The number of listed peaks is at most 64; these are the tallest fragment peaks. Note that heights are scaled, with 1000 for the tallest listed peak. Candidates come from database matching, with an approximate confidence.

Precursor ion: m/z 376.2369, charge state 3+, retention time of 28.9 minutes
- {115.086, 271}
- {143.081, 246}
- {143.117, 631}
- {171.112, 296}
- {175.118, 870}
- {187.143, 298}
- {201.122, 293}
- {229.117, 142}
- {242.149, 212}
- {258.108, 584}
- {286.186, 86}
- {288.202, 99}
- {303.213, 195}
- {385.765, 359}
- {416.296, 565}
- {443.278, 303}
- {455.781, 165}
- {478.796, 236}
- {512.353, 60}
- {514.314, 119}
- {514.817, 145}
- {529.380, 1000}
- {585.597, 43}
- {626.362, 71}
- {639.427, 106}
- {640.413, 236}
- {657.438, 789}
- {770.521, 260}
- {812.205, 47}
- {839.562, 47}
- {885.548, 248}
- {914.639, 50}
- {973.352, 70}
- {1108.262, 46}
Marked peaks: {"y1": 175.118, "y2": 303.213, "y3": 416.296, "y4": 529.380, "y5": 657.438, "y6": 770.521, "y6(2+)": 385.765, "y7": 885.548, "y7(2+)": 443.278, "y8(2+)": 478.796, "y9(2+)": 514.314, "b2": 171.112, "b3": 242.149, "y2-NH3": 286.186, "y4-NH3": 512.353, "y5-NH3": 640.413, "a2": 143.117, "internal-AA-CO": 115.086, "internal-AA": 143.081, "internal-DL-CO": 201.122, "internal-DL": 229.117, "internal-AAD": 258.108, "y9(2+) iso1": 514.817}
First choice: VAADLQILKR (very high, 99%)
Calculated monoisotopic mass: 1125.6870 Da
Error: +1.7 ppm
Intensity explained: 89%
Measured neutral mass: 1125.689 Da
Residues the ladder does not order: none

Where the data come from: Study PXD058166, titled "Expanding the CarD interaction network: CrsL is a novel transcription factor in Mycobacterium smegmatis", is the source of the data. Derived from Mycolicibacterium smegmatis. Sample conditions: material: cells; genotype: ApeB-FLAG; treatment: anhydrotetracycline induction; dose: 10 ng/mL anhydrotetracycline; time: stationary phase (24 h); medium: Middlebrook 7H9 with 0.2% glycerol and 0.05% Tween 80; extract: anti-FLAG immunoprecipitation eluate. Proteolytic enzyme: trypsin. Which instrument and fragmentation? Orbitrap Fusion Lumos and HCD.